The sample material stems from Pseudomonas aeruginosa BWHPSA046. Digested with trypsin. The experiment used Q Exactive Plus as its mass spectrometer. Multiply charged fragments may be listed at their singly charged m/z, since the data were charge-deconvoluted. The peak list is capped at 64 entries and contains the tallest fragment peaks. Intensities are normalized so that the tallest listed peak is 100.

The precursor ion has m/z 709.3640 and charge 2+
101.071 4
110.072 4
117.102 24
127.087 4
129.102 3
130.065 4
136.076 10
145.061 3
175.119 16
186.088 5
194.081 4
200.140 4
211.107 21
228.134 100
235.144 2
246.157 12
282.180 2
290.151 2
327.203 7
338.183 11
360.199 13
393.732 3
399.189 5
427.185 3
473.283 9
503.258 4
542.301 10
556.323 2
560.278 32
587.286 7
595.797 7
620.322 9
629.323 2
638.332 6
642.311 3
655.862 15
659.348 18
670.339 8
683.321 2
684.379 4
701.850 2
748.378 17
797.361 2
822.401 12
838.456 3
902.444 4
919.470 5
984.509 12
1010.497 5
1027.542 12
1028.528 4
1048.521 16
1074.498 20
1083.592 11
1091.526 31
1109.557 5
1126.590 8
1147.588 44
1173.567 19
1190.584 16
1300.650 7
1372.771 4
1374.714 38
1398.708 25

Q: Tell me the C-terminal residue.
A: Residue: arginine (R).

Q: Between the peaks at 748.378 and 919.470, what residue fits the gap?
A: They sit 171.092 apart, and that matches lysine (K) with carbamylation (residue mass 171.101).

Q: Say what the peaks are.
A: 101.07 -> imm. Q; 175.12 -> y1; 186.09 -> int. NA; 200.14 -> a2; 211.11 -> b2-NH3; 228.13 -> b2; 246.16 -> y2; 327.20 -> b3; 360.20 -> y3; 473.28 -> y4; 556.32 -> y5-CH4SO; 587.29 -> y10-NH3++; 595.80 -> y10++; 620.32 -> y5; 684.38 -> y6-CH4SO; 748.38 -> y6; 902.44 -> y7-NH3; 919.47 -> y7; 1074.50 -> y9-NH3; 1091.53 -> y9; 1126.59 -> y10-CH4SO; 1173.57 -> y10-NH3; 1190.58 -> y10; 1300.65 -> y11-H2O

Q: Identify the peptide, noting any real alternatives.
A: VQVGDK[Carbamyl]QM[Oxidation]INAR (probable, 90%)

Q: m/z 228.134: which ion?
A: The peak at m/z 228.134 is assigned to b2, which represents the first 2 residues (VQ), charge 1+.